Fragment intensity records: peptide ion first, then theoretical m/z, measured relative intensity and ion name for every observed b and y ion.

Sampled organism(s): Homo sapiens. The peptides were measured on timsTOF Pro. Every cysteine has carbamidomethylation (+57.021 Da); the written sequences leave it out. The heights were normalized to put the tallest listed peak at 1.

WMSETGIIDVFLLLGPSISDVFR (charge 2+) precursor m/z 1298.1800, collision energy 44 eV
623.31 (0.639) y(5)
805.35 (0.606) b(7)
918.44 (0.902) b(8)
920.48 (0.148) y(8)
977.51 (1.000) y(9)
1090.59 (0.754) y(10)
1279.60 (0.344) b(11)
1316.76 (0.197) y(12)
1392.69 (0.344) b(12)
1463.83 (0.197) y(13)
1505.77 (0.164) b(13)
1618.85 (0.344) b(14)

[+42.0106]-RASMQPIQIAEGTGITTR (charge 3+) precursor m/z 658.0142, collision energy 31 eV
534.29 (0.614) b(9)^2
616.29 (0.157) b(5)
630.35 (0.157) y(12)^2
678.88 (0.929) y(13)^2
713.34 (1.000) b(6)
808.43 (0.143) y(15)^2
826.42 (0.157) b(7)
834.43 (0.786) y(8)
848.94 (0.814) b(16)^2
887.46 (0.800) y(17)^2
1146.61 (0.900) y(11)
1356.75 (0.543) y(13)

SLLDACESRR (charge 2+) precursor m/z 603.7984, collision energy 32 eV
418.25 (0.591) y(3)
429.23 (0.727) b(4)
547.29 (0.818) y(4)
660.30 (0.136) b(6)
707.33 (1.000) y(5)
778.36 (0.288) y(6)
876.38 (0.970) b(8)